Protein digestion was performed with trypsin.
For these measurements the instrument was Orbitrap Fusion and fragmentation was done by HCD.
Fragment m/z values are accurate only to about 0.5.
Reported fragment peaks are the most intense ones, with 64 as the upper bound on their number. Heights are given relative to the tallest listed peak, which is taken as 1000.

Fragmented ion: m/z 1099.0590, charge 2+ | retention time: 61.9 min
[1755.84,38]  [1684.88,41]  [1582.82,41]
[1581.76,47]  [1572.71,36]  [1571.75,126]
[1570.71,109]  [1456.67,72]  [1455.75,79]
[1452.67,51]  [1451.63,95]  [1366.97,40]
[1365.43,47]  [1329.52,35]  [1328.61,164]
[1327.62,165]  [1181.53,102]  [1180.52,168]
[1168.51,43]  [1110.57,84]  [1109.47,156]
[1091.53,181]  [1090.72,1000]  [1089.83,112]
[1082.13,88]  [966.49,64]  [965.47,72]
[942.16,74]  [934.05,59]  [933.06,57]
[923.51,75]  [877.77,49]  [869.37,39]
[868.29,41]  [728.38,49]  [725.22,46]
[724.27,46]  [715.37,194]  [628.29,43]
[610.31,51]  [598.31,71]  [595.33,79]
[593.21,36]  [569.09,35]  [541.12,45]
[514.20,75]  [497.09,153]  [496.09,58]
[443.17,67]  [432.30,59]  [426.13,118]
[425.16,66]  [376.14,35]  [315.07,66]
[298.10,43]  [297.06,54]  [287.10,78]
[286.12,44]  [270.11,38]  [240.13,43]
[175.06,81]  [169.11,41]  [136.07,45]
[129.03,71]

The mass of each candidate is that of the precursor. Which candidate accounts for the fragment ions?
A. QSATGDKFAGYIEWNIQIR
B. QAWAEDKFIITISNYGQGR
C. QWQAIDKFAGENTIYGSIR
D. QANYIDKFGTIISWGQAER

C

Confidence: 99%
Peaks accounted for:
ion	m/z
imm Y	136.07
y1	175.06
y2-H2O	270.11
a2	287.10
b2-H2O	297.06
b2	315.07
b3-H2O	425.16
b3-NH3	426.13
y4	432.30
b3	443.17
b4-H2O	496.09
b4-NH3	497.09
b4	514.20
y5	595.33
b5-NH3	610.31
b6-H2O	724.27
b6-NH3	725.22
y13²⁺	728.38
y8	923.51
y17²⁺	942.16
prec-H2O²⁺	1089.83
y10	1109.47
y10 13C	1110.57
y11	1180.52
y11 13C	1181.53
y12	1327.62
y12 13C	1328.61
y13	1455.75
y13 13C	1456.67
y14	1570.71
y14 13C	1571.75